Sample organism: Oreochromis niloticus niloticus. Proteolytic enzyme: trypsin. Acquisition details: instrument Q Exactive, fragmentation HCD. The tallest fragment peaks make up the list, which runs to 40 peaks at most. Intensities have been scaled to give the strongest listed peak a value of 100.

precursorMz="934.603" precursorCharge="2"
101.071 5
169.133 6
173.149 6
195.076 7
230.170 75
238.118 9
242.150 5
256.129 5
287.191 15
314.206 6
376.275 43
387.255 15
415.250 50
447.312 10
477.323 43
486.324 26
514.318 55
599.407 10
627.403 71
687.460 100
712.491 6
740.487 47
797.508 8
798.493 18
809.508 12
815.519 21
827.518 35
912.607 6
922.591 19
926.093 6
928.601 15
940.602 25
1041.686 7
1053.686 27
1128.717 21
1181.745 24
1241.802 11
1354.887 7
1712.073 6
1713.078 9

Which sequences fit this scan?
[+229.1629]-GQVLISLIQPITK[+229.1629], 0.99

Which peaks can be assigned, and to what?
| m/z | ion |
|---|---|
| 376.275 | y1 |
| 477.323 | y2 |
| 687.460 | y4 |
| 815.519 | y5 |
| 928.601 | y6 |
| 1041.686 | y7 |
| 1128.717 | y8 |
| 1241.802 | y9 |
| 1354.887 | y10 |
| 287.191 | b1 |
| 415.250 | b2 |
| 514.318 | b3 |
| 627.403 | b4 |
| 740.487 | b5 |
| 827.518 | b6 |
| 940.602 | b7 |
| 1053.686 | b8 |
| 1181.745 | b9 |
| 797.508 | y5-H2O |
| 798.493 | y5-NH3 |
| 809.508 | b6-H2O |
| 922.591 | b7-H2O |
| 387.255 | a2 |
| 486.324 | a3 |
| 599.407 | a4 |
| 712.491 | a5 |
| 912.607 | a7 |
| 926.093 | prec-NH3 2+ |
| 242.150 | internal IQ |
| 314.206 | internal LIS |
| 101.071 | imm Q |
| 230.170 | whole tag |

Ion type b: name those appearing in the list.
b1, b2, b3, b4, b5, b6, b7, b8 and b9.

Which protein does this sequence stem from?
Complement C3 (LOC100700974, A0A669DMD7), residues 502 to 514; the same sequence is also encoded elsewhere (other genes: 1).

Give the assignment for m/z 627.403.
At m/z 627.403: b4, corresponding to the first 4 residues (GQVL), charge 1+.

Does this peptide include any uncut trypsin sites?
Missed cleavages: none.